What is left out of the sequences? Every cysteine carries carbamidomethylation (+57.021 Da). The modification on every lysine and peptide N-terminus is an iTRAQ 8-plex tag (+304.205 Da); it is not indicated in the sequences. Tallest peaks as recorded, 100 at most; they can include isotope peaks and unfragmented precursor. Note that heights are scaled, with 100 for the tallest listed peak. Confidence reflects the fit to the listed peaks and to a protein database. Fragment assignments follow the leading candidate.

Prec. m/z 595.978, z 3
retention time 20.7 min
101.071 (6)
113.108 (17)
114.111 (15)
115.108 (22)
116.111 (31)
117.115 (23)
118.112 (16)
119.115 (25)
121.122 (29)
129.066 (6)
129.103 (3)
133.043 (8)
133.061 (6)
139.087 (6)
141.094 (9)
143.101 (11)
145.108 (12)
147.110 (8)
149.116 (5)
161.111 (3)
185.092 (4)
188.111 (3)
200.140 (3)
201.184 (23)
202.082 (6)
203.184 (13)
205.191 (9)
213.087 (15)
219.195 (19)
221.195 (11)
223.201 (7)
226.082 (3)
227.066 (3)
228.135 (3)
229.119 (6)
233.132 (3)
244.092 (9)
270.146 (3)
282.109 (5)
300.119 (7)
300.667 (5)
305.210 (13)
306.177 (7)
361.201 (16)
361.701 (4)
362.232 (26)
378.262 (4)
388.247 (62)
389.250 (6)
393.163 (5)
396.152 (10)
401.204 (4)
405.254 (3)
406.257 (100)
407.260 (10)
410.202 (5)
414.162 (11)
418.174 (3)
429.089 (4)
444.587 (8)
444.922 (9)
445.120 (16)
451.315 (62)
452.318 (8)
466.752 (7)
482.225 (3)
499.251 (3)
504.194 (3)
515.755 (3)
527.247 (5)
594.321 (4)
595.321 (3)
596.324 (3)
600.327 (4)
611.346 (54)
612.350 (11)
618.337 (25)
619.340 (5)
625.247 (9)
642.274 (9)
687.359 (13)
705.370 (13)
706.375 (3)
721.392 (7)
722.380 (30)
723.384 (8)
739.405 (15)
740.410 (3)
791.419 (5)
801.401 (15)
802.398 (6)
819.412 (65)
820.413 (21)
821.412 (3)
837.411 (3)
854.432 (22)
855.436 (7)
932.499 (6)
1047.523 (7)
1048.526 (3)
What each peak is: y1+ 451.315; y2+ 611.346; y2++ 306.177; y3+ 739.405; y4+ 854.432; b1+ 406.257; b3+ 618.337; b4+ 705.370; b5+ 819.412; b6+ 932.499; b7+ 1047.523; y2-NH3+ 594.321; y3-H2O+ 721.392; y3-NH3+ 722.380; y4-NH3+ 837.411; b3-H2O+ 600.327; b4-H2O+ 687.359; b5-H2O+ 801.401; a1+ 378.262; a5+ 791.419; internal PD-CO 185.092; internal NL-CO 200.140; internal SN 202.082; internal PD 213.087; internal NL 228.135; internal LD 229.119; internal DQ 244.092; internal PDS-H2O 282.109; internal PDS 300.119; internal PDSN 414.162; internal PDSNL 527.247; internal PDSNLD 642.274; Imm-Q 101.071; Imm-C(cam) 133.043; whole tag 305.210; reporter 113.108; reporter 114.111; reporter 115.108; reporter 116.111; reporter 117.115; reporter 118.112; reporter 119.115; reporter 121.122; b1+ iso1 407.260; y1+ iso1 452.318; y2+ iso1 612.350; b3+ iso1 619.340; b4+ iso1 706.375; y3-NH3+ iso1 723.384; y3+ iso1 740.410; b5-H2O+ iso1 802.398; b5+ iso1 820.413; b5+ iso2 821.412; y4+ iso1 855.436; b7+ iso1 1048.526
Top hit: TPDSNLDQCK, 0.99
Elemental formula: C60[13C]14H124N20[15N]2O26S; Calculated mass: 1784.9188 Da; Intensity explained: 68%; Bond coverage: 8 of 9; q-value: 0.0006; Protein: High affinity cationic amino acid transporter 1 (Slc7a1, P30823); Observed mass: 1784.912 Da; Order not fixed by the main ion series: P2-D3

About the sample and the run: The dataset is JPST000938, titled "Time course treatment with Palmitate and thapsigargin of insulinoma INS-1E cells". Organism of origin: Rattus rattus. Experimental condition: material: INS-1E insulinoma cells; strain: INS-1E. The proteins underwent trypsin digestion. The instrument in this experiment was LTQ Orbitrap Velos; ions were fragmented by HCD.